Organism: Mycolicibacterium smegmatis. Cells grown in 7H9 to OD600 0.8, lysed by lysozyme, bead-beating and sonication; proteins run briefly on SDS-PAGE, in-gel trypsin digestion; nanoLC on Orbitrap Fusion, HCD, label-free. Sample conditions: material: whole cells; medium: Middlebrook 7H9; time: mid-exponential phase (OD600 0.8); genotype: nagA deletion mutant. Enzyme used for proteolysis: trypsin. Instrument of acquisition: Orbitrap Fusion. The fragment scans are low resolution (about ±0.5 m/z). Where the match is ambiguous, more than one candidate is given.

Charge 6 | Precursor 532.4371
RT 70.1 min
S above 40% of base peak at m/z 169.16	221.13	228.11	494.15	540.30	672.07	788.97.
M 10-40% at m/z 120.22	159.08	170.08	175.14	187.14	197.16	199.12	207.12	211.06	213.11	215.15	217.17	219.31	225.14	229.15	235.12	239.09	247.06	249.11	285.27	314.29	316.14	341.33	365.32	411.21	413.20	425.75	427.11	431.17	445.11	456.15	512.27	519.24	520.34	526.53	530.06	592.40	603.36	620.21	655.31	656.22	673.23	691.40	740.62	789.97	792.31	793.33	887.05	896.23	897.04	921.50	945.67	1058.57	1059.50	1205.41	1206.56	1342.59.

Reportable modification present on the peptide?
No.

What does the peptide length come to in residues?
27 residues in total.

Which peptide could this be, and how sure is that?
{"VQLDTDVPVFSVVLTPHHFHEHDEHVR": "99%"}

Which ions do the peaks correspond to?
120.22 = immonium F, 175.14 = y1, 211.06 = b2-NH3, 228.11 = b2, 341.33 = b3, 411.21 = y3, 456.15 = b4, 540.30 = y4, 603.36 = y9++, 655.31 = y5, 656.22 = y5 iso1, 672.07 = y10++, 691.40 = b13-H2O++, 740.62 = y11++, 788.97 = y12++, 792.31 = y6, 887.05 = y14-H2O++, 896.23 = y14++, 921.50 = y7, 945.67 = y15++, 1058.57 = y8, 1205.41 = y9, 1342.59 = y10

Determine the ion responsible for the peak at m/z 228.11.
Peak m/z 228.11 -> b2: the first 2 residues (VQ), charge 1+.